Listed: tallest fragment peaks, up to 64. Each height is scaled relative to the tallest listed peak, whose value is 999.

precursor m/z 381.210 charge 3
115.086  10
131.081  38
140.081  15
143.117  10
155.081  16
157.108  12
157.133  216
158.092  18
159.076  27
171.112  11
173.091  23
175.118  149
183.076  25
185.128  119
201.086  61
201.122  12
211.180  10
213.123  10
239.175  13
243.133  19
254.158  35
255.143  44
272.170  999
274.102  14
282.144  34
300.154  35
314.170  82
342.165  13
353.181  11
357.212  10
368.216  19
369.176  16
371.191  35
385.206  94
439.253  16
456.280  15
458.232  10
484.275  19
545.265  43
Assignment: AIEAVLSADPR (firm)
PTMs: none | Chemical formula: C49H84N14O17 | Theoretical neutral mass: 1140.6139 Da | Intensity explained: 92% | Cleavages seen: 8 of 10 | From protein: tRNA (adenine(37)-N6)-methyltransferase (TRMO, Q9BU70) | Position in protein: 374-384 | Organism: Homo sapiens | Measured neutral mass: 1140.608 Da | Stretches of unproven order: A1-I2, A8-D9
Ions assigned: [(175.118, "y1"), (272.170, "y2"), (458.232, "y4"), (545.265, "y5"), (185.128, "b2"), (314.170, "b3"), (385.206, "b4"), (484.275, "b5"), (157.108, "y1-H2O"), (158.092, "y1-NH3"), (254.158, "y2-H2O"), (255.143, "y2-NH3"), (157.133, "a2"), (357.212, "a4"), (456.280, "a5"), (131.081, "internal SA-CO"), (143.117, "internal AV-CO"), (159.076, "internal SA"), (171.112, "internal AV"), (173.091, "internal EA-CO"), (183.076, "internal EA-H2O"), (201.086, "internal EA"), (201.122, "internal LS"), (243.133, "internal IE"), (274.102, "internal SAD"), (282.144, "internal EAV-H2O"), (300.154, "internal EAV")]

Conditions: The sample was taken from Homo sapiens. The peptides result from digestion with trypsin. Peptide fragmentation: HCD.